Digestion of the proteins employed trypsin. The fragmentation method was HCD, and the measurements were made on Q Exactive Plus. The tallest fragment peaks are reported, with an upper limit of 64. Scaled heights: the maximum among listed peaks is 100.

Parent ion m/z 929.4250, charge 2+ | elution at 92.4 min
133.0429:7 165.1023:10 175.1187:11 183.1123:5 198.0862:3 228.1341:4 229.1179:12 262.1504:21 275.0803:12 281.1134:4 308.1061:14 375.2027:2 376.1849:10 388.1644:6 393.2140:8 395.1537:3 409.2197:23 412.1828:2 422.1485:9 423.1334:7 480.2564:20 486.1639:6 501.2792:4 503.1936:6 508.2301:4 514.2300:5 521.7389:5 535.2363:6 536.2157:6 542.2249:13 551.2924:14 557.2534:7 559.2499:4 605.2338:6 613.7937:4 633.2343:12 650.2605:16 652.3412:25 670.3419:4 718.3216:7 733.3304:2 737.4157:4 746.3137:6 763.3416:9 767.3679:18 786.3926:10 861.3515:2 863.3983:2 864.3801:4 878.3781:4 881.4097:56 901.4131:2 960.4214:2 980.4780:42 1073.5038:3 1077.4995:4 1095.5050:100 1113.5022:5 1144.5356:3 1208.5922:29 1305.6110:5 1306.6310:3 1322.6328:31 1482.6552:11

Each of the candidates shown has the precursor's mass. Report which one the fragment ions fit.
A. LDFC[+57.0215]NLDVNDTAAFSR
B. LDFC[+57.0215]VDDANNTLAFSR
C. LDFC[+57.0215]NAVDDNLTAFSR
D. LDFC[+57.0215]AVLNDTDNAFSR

A, which is LDFC[+57.0215]NLDVNDTAAFSR. Matches (b and y ions) = 19 for A, 9 for B, 11 for C and 9 for D.

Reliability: 0.99
Peak identities: 133.0429 (imm(C(cam))), 175.1187 (y1+), 228.1341 (internal NL), 229.1179 (b2+), 262.1504 (y2+), 275.0803 (internal C[+57.0215]N), 308.1061 (internal FC[+57.0215]), 376.1849 (b3+), 388.1644 (internal C[+57.0215]NL), 409.2197 (y3+), 422.1485 (internal FC[+57.0215]N), 423.1334 (internal DFC[+57.0215]), 480.2564 (y4+), 503.1936 (internal C[+57.0215]NLD), 535.2363 (internal FC[+57.0215]NL), 536.2157 (b4+), 551.2924 (y5+), 633.2343 (b5-NH3+), 650.2605 (b5+), 652.3412 (y6+), 746.3137 (b6-NH3+), 763.3416 (b6+), 767.3679 (y7+), 861.3515 (b7-NH3+), 863.3983 (y8-H2O+), 864.3801 (y8-NH3+), 878.3781 (b7+), 881.4097 (y8+), 980.4780 (y9+), 1077.4995 (y10-H2O+), 1095.5050 (y10+), 1208.5922 (y11+), 1305.6110 (y12-NH3+), 1322.6328 (y12+), 1482.6552 (y13+)